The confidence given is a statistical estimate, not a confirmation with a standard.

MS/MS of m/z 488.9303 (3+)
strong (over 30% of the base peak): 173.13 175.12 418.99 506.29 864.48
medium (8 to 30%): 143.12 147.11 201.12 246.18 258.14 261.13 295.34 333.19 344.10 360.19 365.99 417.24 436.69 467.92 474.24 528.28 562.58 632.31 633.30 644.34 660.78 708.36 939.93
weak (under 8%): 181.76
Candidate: KMDVLGLSDPYVK (firm)
Precursor error: -0.2 ppm
Bond coverage: 6 of 12
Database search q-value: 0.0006
Peak assignments: y1 at 147.11 | y2 at 246.18 | y4 at 506.29 | y6 at 708.36 | b4 at 474.24 | b6 at 644.34 | GLS internal at 258.14 | PYV internal at 360.19

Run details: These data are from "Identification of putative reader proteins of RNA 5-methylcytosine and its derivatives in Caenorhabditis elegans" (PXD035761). The sample material stems from Caenorhabditis elegans. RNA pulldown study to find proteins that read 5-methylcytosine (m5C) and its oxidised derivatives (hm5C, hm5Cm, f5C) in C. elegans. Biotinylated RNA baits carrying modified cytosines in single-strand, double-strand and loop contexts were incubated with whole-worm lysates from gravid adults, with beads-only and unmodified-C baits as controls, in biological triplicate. Sample details: material: whole worm lysate, RNA bait pulldown; time: gravid adult; medium: NGM plates with E. coli HB101. Cleaved with trypsin. Acquired on Q Exactive. Peaks come from MaxQuant's processed lists, in which most multiply charged fragments are given as 1+.